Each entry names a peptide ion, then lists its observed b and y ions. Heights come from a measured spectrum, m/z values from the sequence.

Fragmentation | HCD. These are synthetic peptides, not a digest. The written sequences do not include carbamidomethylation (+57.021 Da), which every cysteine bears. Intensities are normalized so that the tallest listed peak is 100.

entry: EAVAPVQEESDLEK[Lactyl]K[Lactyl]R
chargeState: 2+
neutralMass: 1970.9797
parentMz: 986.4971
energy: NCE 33
mz: [1672.839, 1601.802, 1504.749, 1405.681, 1277.622, 1148.579, 1019.537, 932.505, 817.478, 801.404, 704.394, 575.351, 375.235, 371.193, 300.155, 201.087, 175.119]
intensity: [13, 100, 23, 41, 33, 41, 43, 17, 28, 24, 13, 15, 15, 15, 47, 58, 16]
annotation: ["y13", "y12", "y11", "y10", "y9", "y8", "y7", "y6", "y5", "y12++", "y4", "y3", "y2", "b4", "b3", "b2", "y1"]

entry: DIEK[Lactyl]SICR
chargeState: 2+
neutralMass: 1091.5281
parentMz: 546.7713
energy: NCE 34
mz: [645.309, 558.277, 459.715, 358.161, 229.118, 175.119]
intensity: [2, 7, 7, 17, 100, 93]
annotation: ["b5", "b4", "b7++", "b3", "b2", "y1"]

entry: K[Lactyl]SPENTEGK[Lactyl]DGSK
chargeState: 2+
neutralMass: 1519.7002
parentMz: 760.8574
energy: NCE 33
mz: [1320.591, 1233.559, 1136.507, 1007.464, 893.421, 792.373, 729.341, 663.331, 660.799, 617.283, 606.309, 406.193, 291.166, 288.155, 234.145, 147.113]
intensity: [13, 100, 17, 38, 21, 17, 10, 14, 6, 68, 4, 11, 16, 25, 4, 5]
annotation: ["y12", "y11", "y10", "y9", "y8", "y7", "b6", "y6", "y12++", "y11++", "y5", "y4", "y3", "b2", "y2", "y1"]

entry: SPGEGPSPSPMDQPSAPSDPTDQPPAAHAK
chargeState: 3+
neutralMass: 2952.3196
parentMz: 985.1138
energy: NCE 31
mz: [1821.760, 1522.648, 1502.723, 1431.686, 1334.634, 1267.526, 1139.467, 1132.575, 1024.440, 934.474, 893.400, 843.908, 819.447, 796.347, 716.347, 691.389, 624.304, 612.262, 594.336, 566.791, 426.246, 371.156, 346.198, 242.114, 218.150, 185.092, 147.113]
intensity: [11, 10, 10, 22, 15, 61, 44, 92, 22, 6, 9, 15, 13, 69, 63, 100, 49, 19, 22, 19, 9, 44, 11, 2, 7, 43, 17]
annotation: ["b19", "b16", "y15", "y14", "y13", "b13", "b12", "y11", "b11", "y9", "b10", "y17++", "y8", "b9", "y14++", "y7", "y12++", "b7", "y6", "y11++", "y4", "b4", "y7++", "b3", "y2", "b2", "y1"]

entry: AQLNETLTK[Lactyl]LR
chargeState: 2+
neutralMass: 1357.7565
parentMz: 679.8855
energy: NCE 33
mz: [1159.668, 1046.584, 932.541, 803.499, 702.451, 657.320, 644.367, 589.367, 556.273, 488.319, 427.230, 313.187, 288.203, 200.103, 175.119]
intensity: [99, 100, 51, 72, 38, 2, 48, 34, 4, 14, 3, 11, 58, 98, 40]
annotation: ["y9", "y8", "y7", "y6", "y5", "b6", "y10++", "y4", "b5", "y3", "b4", "b3", "y2", "b2", "y1"]

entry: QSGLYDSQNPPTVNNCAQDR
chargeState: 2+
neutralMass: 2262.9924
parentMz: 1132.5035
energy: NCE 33
mz: [1385.623, 1271.580, 1174.527, 976.427, 877.358, 763.315, 636.294, 175.119]
intensity: [19, 100, 10, 10, 28, 10, 46, 33]
annotation: ["y12", "y11", "y10", "y8", "y7", "y6", "y11++", "y1"]

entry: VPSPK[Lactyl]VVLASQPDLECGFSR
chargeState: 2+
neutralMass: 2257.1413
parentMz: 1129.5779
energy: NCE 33
mz: [1178.678, 963.587, 892.550, 779.466, 680.398, 581.329, 466.241, 381.213, 284.160, 262.151, 197.128, 175.119]
intensity: [5, 7, 21, 38, 86, 100, 11, 5, 23, 6, 27, 20]
annotation: ["b11", "b9", "b8", "b7", "b6", "b5", "y4", "b4", "b3", "y2", "b2", "y1"]